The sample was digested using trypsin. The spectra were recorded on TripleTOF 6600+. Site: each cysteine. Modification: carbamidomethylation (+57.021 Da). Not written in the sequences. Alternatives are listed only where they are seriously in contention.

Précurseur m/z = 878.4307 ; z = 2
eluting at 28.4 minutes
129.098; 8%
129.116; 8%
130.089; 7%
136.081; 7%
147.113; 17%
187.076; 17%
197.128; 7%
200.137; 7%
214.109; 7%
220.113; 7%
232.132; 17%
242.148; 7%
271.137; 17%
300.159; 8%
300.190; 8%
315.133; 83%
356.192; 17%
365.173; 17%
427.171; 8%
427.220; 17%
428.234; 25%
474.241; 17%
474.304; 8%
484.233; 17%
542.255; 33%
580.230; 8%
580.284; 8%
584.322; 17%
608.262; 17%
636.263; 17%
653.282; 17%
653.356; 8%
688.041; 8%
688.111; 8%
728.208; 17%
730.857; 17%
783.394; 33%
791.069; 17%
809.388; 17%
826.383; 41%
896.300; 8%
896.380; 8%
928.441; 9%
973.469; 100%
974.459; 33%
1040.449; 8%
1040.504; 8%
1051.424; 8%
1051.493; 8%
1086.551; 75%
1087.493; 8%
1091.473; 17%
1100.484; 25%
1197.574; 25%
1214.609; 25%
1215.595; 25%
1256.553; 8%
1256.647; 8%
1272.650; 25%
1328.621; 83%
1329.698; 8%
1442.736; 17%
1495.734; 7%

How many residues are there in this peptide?
The peptide has 15 residues.

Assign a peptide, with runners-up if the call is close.
ADQINQIFDNISYSK, 99%

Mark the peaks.
147.113 -> y1, 315.133 -> b3, 356.192 -> int QIN, 484.233 -> y4, 542.255 -> b5, 653.282 -> b6-NH3, 783.394 -> b7, 826.383 -> y7, 973.469 -> y8, 1086.551 -> y9, 1197.574 -> y10-NH3, 1214.609 -> y10

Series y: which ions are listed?
y1, y4, y7, y8, y9 and y10.